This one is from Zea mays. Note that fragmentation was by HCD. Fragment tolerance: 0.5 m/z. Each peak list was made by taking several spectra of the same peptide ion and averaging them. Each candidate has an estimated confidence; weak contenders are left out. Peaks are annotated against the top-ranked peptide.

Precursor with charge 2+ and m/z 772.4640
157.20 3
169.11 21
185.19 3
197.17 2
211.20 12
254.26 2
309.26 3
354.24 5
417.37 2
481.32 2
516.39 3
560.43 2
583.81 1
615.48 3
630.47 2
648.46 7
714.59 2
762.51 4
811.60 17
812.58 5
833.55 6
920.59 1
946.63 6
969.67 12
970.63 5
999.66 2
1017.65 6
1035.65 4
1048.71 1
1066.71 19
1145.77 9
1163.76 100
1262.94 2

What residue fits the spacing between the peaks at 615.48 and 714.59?
Subtraction gives 99.11, which matches the residue mass of valine (V) (99.07).

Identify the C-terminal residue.
Lysine, i.e. K.

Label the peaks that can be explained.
{"169.11": "b(2)+", "254.26": "a(3)+", "516.39": "y(5)+", "615.48": "y(6)+", "714.59": "y(7)+", "811.60": "y(8)+", "969.67": "y(10)+", "970.63": "y(10)+ isotope", "1048.71": "y(11)-H2O+", "1066.71": "y(11)+", "1145.77": "y(12)-H2O+", "1163.76": "y(12)+"}

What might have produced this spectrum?
APLVPPGTPVVNALAK
Confidence: 0.99
Alternatives: -

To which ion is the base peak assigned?
The signal at m/z 1163.76 is annotated y(12)+: the last 12 residues (PPGTPVVNALAK), charge 1+.

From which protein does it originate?
Inositol-3-phosphate synthase (Q9FPK7), residues 469 to 484.